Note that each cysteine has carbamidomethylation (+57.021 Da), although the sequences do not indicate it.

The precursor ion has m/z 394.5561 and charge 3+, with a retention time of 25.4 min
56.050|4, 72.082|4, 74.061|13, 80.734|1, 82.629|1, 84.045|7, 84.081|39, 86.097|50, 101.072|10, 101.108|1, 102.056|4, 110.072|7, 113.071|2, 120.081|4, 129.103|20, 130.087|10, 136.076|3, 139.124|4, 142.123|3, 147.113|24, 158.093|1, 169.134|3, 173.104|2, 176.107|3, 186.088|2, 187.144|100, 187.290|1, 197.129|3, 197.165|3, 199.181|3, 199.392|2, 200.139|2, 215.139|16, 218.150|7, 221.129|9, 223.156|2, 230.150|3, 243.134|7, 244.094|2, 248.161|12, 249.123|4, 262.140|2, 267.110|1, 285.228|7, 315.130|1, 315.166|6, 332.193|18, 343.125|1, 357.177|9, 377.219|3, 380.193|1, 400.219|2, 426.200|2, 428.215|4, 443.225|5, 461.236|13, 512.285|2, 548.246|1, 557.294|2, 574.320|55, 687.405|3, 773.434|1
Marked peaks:
147.113  y1 +K
74.061  y1++
262.140  y2 +D
512.285  y4 +HI
129.103  y1-H2O
130.087  y1-NH3
101.108  a1
380.193  int. LEH
84.045  imm E-H2O
84.081  imm K-NH3
86.097  imm L/I
102.056  imm E
110.072  imm H
Assignment: KIEGLEHIDK, probability 40%
Neutral mass: 1180.646 Da
Further peaks fit a co-eluting peptide: TLLENAK [z=2] - b2 215.139, y2 218.150, y3 332.193, y4 461.236, y5 574.320, y6 687.405

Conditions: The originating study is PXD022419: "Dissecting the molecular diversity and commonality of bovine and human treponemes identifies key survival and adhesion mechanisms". Conditions of this sample: organism: Treponema phagedenis; material: cell pellet. The peptides come from proteins digested with trypsin. Analysis was carried out on Q Exactive.